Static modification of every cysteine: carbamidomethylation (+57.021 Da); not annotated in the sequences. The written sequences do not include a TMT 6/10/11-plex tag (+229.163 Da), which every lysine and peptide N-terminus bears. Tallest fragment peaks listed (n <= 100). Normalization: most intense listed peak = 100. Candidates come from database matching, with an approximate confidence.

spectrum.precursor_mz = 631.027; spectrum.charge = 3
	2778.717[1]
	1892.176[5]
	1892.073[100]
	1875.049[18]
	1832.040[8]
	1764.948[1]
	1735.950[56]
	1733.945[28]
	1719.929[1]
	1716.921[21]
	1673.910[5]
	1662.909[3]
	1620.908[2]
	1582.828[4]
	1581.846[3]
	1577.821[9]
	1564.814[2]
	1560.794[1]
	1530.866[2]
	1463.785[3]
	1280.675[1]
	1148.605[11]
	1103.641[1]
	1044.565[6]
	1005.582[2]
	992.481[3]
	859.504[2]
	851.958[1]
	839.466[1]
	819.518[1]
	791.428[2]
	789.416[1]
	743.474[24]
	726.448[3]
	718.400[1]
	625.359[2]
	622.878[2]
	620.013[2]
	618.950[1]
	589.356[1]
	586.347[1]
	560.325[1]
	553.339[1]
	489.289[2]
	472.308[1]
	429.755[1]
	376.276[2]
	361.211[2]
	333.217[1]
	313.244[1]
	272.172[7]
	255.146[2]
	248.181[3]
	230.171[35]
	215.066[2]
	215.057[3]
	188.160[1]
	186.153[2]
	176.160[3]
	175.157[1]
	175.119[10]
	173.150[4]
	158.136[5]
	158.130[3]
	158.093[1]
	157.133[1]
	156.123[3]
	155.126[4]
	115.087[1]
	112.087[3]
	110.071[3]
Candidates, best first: {"MKEGEN[Deamidated]NKPR": "99%"}
Mods: deamidation on N6
Molecular formula: C72[13C]12H142N19[15N]3O24S
Monoisotopic mass: 1890.0602 Da
Bond coverage: 6 of 9
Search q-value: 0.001
Protein: Chromobox protein homolog 5 (CBX5, P45973)
Organism: Homo sapiens
Precursor neutral mass: 1890.059 Da
Residues the ladder does not order: K2-E3, G4-E5, N7-K8
Peak identities: 112.087 = imm R-NH3, 158.093 = y1-NH3+, 175.119 = y1+, 230.171 = whole tag, 255.146 = y2-NH3+, 272.172 = y2+, 333.217 = a1+, 361.211 = b1+, 429.755 = y5++, 625.359 = parent-NH3+++, 726.448 = y4-NH3+, 743.474 = y4+, 819.518 = a3+, 1044.565 = y7+, 1148.605 = b6+, 1530.866 = y9+

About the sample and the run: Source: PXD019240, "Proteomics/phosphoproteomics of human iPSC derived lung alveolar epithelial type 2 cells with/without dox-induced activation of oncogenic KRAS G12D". Sampled organism(s): Homo sapiens. Experimental condition: strain: iPSC line with NKX2-1 GFP and SFTPC tdTomato reporters; material: iPSC-derived alveolar epithelial type 2 cells; genotype: doxycycline-inducible KRAS G12D in AAVS1; extract: whole proteome; tmt mix: doxycycline vs vehicle. Digested with trypsin. The peptides were measured on Q Exactive HF-X. The software merged each recognised isotope cluster into one peak at charge 1.